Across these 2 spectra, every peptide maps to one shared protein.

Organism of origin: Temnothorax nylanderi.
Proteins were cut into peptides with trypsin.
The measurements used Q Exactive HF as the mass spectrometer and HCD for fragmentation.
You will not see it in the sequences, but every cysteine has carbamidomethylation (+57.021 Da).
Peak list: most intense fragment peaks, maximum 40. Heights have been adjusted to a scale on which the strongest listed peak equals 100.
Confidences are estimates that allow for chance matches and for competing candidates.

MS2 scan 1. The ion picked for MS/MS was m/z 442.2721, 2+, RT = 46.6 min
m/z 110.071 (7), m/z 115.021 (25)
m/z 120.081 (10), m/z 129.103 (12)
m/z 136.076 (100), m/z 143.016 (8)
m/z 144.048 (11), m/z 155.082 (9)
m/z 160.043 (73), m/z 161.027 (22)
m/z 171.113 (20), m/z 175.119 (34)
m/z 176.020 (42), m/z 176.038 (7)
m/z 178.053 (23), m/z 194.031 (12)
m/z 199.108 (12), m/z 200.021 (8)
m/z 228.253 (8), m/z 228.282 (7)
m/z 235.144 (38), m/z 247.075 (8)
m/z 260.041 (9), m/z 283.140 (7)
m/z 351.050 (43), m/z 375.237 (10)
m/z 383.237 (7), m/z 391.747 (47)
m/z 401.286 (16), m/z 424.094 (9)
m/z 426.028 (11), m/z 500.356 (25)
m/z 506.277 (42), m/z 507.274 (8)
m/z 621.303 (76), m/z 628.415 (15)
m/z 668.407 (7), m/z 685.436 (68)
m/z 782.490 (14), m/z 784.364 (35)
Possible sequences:
#1 TPGQVILR: confident
Assigned peaks: a2 (171.113), y1 (175.119), b2 (199.108), PGQ internal (283.140), y7-17^2 (383.237), y7^2 (391.747), y3 (401.286), y4 (500.356), y5 (628.415), y6-17 (668.407), y6 (685.436), y7 (782.490)

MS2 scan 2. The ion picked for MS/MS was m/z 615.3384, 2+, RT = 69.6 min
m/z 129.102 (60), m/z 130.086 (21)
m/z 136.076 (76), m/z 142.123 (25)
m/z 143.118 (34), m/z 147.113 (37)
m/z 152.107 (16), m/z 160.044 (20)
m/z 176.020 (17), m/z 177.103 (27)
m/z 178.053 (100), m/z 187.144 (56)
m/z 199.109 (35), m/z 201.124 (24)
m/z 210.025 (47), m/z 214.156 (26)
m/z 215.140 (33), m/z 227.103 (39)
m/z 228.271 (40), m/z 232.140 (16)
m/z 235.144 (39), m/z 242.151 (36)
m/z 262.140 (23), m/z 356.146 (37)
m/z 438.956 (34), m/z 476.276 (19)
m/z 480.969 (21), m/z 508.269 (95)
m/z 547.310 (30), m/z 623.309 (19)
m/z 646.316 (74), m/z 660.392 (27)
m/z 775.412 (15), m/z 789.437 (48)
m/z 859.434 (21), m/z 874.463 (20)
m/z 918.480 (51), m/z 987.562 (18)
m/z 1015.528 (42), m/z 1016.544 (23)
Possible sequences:
#1 LTPEEIATIDK: confident
Assigned peaks: y1-18 (129.102), y1-17 (130.086), y1 (147.113), a2 (187.144), b2 (215.140), y2 (262.140), PEE internal (356.146), y4 (476.276), y9^2 (508.269), y5 (547.310), y6 (660.392), y7 (789.437), y8 (918.480), y9 (1015.528)

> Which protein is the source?
NADP-dependent oxidoreductase domain-containing protein (DBV15_00782, A0A4S2KPW6, Temnothorax longispinosus).

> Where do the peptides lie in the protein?
TPGQVILR (224-231), LTPEEIATIDK (247-257).

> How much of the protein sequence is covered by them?
covered=19; length=1430 residues; coverage=1%